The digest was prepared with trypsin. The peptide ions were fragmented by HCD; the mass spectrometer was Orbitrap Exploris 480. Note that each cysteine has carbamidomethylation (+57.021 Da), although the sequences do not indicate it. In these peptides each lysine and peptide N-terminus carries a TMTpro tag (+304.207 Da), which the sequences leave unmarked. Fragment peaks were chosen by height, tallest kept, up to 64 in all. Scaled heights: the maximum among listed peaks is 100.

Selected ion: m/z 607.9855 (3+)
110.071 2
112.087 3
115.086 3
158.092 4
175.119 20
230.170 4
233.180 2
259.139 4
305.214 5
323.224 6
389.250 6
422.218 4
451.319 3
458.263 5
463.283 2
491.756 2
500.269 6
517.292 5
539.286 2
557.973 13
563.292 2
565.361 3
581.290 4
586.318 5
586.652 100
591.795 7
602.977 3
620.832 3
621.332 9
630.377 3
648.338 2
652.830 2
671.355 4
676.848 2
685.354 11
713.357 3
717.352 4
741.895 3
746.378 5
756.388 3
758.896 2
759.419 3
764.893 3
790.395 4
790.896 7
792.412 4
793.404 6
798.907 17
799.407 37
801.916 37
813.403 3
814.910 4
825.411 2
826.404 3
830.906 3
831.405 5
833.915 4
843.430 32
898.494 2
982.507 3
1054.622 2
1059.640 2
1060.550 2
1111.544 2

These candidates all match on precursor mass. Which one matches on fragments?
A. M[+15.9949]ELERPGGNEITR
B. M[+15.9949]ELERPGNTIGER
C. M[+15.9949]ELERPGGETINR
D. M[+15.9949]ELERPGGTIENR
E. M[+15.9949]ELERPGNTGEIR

A fits best.

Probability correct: 0.99
Peak labels: immonium R-NH3 at 112.087, y1-NH3 at 158.092, y1 at 175.119, y2-NH3 at 259.139, tag ion at 305.214, y3 at 389.250, y8^2 at 422.218, y9-NH3^2 at 491.756, y9^2 at 500.269, b2-CH4SO at 517.292, b2 at 581.290, precursor-CH4SO^3 at 586.652, y11^2 at 621.332, b3-CH4SO at 630.377, b9^2 at 652.830, y12-H2O^2 at 676.848, b10^2 at 717.352, y7 at 746.378, b4-CH4SO at 759.419, b11-H2O^2 at 764.893, y8-H2O at 825.411, y8-NH3 at 826.404, y8 at 843.430, y9-NH3 at 982.507, y10-NH3 at 1111.544